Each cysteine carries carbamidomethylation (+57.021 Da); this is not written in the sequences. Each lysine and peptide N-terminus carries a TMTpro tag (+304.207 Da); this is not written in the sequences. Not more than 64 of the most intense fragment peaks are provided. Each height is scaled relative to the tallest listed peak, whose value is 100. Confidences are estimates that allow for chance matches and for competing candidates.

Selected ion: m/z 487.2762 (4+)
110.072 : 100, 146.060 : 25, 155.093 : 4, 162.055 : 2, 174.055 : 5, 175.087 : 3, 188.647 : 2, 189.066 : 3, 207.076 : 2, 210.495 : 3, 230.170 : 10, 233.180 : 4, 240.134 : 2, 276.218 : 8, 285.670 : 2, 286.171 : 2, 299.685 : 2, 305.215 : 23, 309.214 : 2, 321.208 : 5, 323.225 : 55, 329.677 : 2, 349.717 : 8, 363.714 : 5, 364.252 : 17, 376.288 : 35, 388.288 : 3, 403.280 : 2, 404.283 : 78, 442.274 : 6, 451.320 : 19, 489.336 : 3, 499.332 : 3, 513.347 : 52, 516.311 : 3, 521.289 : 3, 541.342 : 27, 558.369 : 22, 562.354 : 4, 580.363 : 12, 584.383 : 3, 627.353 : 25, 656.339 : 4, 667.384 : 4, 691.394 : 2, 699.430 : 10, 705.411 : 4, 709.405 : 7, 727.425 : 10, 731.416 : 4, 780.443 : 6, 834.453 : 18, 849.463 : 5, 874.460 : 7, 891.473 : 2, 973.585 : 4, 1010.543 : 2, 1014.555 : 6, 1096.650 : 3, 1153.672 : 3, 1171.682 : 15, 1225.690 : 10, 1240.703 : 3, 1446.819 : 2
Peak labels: no ion series assigned
Peptide call: not identified
Precursor neutral mass: 1945.076 Da

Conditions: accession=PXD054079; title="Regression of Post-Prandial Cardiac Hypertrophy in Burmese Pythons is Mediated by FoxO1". Origin (species): Python bivittatus. Conditions of this sample: material: heart ventricle tissue; mixed: pooled feeding timepoints (TMT multiplex). Peptides were produced with trypsin as the protease. Instrument for these spectra: Q Exactive HF-X. These are deconvoluted peaks, so an ion of higher charge, the precursor included, can appear at its 1+ m/z.